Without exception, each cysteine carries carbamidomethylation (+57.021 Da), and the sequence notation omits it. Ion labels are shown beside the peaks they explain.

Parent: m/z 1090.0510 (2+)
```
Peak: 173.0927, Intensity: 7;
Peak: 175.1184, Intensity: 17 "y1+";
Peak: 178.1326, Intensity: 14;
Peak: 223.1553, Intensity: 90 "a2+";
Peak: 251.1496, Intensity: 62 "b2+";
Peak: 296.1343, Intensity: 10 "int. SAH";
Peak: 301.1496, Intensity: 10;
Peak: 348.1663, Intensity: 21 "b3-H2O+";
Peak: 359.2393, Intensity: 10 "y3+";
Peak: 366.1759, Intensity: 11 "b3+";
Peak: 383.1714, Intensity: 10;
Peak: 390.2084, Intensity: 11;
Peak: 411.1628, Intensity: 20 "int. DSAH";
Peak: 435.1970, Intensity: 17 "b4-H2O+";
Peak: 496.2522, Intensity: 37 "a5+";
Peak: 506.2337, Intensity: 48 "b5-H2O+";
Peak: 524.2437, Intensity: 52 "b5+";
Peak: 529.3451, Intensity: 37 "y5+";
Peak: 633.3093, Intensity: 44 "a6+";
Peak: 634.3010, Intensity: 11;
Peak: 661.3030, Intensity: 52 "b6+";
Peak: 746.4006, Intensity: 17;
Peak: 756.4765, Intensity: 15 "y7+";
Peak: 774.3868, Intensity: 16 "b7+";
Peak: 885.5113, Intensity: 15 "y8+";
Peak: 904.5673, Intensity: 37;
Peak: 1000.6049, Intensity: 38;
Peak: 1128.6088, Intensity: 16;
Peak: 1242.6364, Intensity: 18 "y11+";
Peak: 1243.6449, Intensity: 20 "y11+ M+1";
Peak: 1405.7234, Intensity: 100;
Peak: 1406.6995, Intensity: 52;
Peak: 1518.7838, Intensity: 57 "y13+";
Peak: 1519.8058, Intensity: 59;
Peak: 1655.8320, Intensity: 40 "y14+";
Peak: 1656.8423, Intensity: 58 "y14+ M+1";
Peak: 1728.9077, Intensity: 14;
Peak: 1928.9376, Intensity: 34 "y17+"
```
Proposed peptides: {"HIDSAHLYNNEEQVGLAIR": "99%"}
Modifications: none
Matched intensity: 67%
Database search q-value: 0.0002
Precursor neutral mass: 2178.087 Da
Residues whose order the peaks leave open: H1-I2, S4-A5, N9-E11, Q13-V14, G15-L16, A17-I18

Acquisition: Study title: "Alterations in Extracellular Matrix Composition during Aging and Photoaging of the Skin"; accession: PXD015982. The sample material stems from Homo sapiens. Recorded for this sample: material: skin, inner arm (sun-protected); extract: cellular fraction (NaCl/CHAPS). Proteins were cut into peptides with trypsin. Acquired on LTQ Orbitrap Velos.